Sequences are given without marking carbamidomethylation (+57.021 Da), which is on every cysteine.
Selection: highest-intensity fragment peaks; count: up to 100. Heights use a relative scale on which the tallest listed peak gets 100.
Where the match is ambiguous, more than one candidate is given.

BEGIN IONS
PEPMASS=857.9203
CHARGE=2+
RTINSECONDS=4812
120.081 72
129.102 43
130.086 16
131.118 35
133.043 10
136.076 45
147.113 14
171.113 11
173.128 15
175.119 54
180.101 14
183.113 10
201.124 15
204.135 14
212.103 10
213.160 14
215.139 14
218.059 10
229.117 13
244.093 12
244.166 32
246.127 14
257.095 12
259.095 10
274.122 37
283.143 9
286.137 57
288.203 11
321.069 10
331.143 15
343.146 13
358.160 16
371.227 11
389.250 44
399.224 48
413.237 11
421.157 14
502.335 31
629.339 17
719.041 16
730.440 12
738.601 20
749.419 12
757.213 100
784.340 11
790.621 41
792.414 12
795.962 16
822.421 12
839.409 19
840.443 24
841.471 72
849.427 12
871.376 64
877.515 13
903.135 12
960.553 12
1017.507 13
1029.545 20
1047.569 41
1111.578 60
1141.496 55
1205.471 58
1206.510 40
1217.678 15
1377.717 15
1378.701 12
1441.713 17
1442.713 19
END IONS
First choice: LCCGLSM[Oxidation]FEVILTR
How sure: firm, 98%
Other candidates: nothing close
Matched intensity: 25% | Observed mass: 1713.826 Da | Residues whose order the peaks leave open: L1-C2, C3-L5, S6-M7, E9-V10, L12-T13
What each peak is: 120.081 imm F; 133.043 imm C(cam); 175.119 y1; 246.127 a2; 274.122 b2; 331.143 internal CGL; 389.250 y3; 502.335 y4; 730.440 y6; 877.515 y7; 960.553 y8-CH4SO; 1111.578 y9; 1377.717 y12-CH4SO; 1441.713 y12; 1442.713 y12 M+1

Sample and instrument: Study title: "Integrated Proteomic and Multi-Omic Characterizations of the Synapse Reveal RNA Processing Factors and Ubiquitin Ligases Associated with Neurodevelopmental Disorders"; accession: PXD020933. Species listed for the study: Homo sapiens and Mus musculus. Sample conditions: strain: hiPSC-derived induced neurons; material: induced neurons; time: 3 weeks; extract: postsynaptic density fraction. Enzyme used for proteolysis: trypsin. Instrument = Q Exactive; fragmentation = HCD.